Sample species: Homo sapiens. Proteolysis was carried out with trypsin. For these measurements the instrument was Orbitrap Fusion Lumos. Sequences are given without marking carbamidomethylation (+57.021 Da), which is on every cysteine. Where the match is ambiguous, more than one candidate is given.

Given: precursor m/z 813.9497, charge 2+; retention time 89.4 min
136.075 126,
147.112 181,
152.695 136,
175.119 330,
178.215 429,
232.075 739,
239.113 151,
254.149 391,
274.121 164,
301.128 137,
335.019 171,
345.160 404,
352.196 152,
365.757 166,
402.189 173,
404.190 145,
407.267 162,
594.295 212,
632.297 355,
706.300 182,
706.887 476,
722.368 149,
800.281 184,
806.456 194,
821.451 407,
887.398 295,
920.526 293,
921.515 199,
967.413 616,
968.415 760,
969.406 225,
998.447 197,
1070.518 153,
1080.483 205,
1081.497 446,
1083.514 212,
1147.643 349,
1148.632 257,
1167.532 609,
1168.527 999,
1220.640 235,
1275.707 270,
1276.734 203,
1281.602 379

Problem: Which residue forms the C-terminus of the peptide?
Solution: Residue: lysine (K).

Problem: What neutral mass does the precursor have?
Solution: 1625.885 Da, found by subtracting 1.00728 from the m/z and multiplying the difference by 2.

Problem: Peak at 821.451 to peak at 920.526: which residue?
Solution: The separation is 99.075, consistent with valine (V) at residue mass 99.068.

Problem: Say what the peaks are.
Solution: 147.112: y1, 407.267: y3, 821.451: y8, 920.526: y9, 1147.643: y11, 1275.707: y12, 706.887: y13²⁺, 352.196: b3, 594.295: b5, 806.456: b7, 1220.640: b12

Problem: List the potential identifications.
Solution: ITHQNIVSNAAAFLK (very high)

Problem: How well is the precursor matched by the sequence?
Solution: The calculated m/z is 813.9517, so the error is -2.5 ppm.